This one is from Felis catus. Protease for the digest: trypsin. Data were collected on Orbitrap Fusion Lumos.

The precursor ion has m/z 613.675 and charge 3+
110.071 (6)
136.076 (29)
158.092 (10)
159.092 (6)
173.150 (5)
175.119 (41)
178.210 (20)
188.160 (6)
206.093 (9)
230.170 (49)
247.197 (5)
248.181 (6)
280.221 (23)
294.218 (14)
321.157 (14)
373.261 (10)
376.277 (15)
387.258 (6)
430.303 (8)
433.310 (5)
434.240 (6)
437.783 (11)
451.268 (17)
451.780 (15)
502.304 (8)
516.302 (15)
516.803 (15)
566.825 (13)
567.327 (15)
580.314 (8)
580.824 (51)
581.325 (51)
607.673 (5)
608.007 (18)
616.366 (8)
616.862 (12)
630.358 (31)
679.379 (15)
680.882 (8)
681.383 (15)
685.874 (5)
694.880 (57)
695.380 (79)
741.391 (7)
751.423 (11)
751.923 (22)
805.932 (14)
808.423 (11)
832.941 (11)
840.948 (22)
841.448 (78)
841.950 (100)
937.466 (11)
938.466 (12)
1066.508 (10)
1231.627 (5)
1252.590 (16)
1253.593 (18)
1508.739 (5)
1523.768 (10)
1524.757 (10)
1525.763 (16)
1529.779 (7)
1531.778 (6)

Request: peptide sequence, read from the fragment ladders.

The neutral mass calculated from the precursor m/z 613.675 and charge 3+ is 1838.003 Da.

Take water plus a proton (19.018) as the start and read the y series from the C-terminus:
y1 175.119: +156.101 = R
y3 451.268: +276.149 = a gap that could be L/I + Y
y4 580.314: +129.046 = E
y5 679.379: +99.065 = V
y6 808.423: +129.044 = E
y7 937.466: +129.043 = E
y8 1066.508: +129.042 = perhaps E
y9 1252.590: +186.082 = W
From the last y ion up to MH+: 586.42 = K(+229.16) with the terminal +229.16

Reading, N- to C-terminus: (tmt)-K(tmt)W[129.042 Da]EEVE[276.149 Da]R (unresolved stretches are given as masses).

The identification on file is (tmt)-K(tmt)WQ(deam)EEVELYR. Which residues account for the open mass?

129.042: Q(deam), 129.043 by calculation
276.149: LY, 276.147 by calculation
The peptide's calculated mass is 1837.998 Da.

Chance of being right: 0.99
Identified fragments:
* 136.076 = imm Y
* 158.092 = y1-NH3
* 159.092 = imm W
* 175.119 = y1
* 230.170 = cleaved tag
* 294.218 = b1++
* 321.157 = y2-NH3
* 387.258 = b2++
* 434.240 = y3-NH3
* 451.268 = y3
* 451.780 = b3++
* 516.302 = b4++
* 516.803 = b4++ isotope
* 580.314 = y4
* 580.824 = b5++
* 581.325 = b5++ isotope
* 607.673 = parent-H2O+++
* 630.358 = b6++
* 679.379 = y5
* 685.874 = b7-H2O++
* 694.880 = b7++
* 695.380 = b7++ isotope
* 751.423 = b8++
* 808.423 = y6
* 937.466 = y7
* 938.466 = y7 isotope
* 1066.508 = y8
* 1252.590 = y9
* 1253.593 = y9 isotope